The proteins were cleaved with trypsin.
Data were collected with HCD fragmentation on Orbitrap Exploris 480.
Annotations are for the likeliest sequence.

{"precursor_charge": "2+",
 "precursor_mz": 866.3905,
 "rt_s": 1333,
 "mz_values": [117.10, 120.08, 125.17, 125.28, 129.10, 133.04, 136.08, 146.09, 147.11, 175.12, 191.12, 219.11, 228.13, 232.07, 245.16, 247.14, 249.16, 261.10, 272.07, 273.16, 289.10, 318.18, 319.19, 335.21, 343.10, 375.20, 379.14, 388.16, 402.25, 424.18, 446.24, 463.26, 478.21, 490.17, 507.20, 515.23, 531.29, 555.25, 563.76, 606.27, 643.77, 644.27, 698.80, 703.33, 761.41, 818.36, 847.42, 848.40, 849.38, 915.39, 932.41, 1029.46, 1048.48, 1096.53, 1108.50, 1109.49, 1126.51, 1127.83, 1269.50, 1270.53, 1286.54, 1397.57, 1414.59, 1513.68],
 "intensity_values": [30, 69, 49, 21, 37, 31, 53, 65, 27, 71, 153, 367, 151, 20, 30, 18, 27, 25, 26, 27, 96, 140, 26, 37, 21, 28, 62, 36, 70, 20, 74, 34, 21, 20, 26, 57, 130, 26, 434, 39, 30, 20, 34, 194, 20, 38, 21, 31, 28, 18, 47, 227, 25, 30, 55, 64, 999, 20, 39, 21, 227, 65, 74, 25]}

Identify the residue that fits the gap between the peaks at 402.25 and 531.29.
Gap of 129.04 observed, consistent with residue mass 129.04 for glutamate (E).

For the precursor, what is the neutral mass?
1730.766 Da, i.e. (m/z − 1.00728) × 2.

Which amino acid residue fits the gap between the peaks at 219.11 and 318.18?
Measured gap 99.07 versus residue mass 99.07: a match to valine (V).

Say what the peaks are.
175.12 -> y1 +R | 402.25 -> y4 +GAV | 531.29 -> y5 +E | 818.36 -> y8 +DGD | 932.41 -> y9 +N | 515.23 -> y10^2 +P | 1126.51 -> y11 +P | 563.76 -> y11^2 | 1286.54 -> y12 +C[+57.0215] | 643.77 -> y12^2 | 1414.59 -> y13 +Q | 1513.68 -> y14 +V | 219.11 -> b2 +AF | 318.18 -> b3 +V | 446.24 -> b4 +Q | 606.27 -> b5 +C[+57.0215] | 1029.46 -> b9 | 915.39 -> y9-NH3 | 1108.50 -> y11-H2O | 1109.49 -> y11-NH3 | 555.25 -> y11-NH3^2 | 1269.50 -> y12-NH3 | 1397.57 -> y13-NH3 | 698.80 -> y13-H2O^2 | 191.12 -> a2 | 228.13 -> int(VQ) | 247.14 -> int(FV) | 261.10 -> int(QC[+57.0215]-CO) | 289.10 -> int(QC[+57.0215]) | 375.20 -> int(FVQ) | 388.16 -> int(VQC[+57.0215]) | 424.18 -> int(PPND) | 120.08 -> imm F | 133.04 -> imm C(cam)

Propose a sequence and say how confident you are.
AFVQC[+57.0215]PPNDGDEGAVR
Probability correct: 99%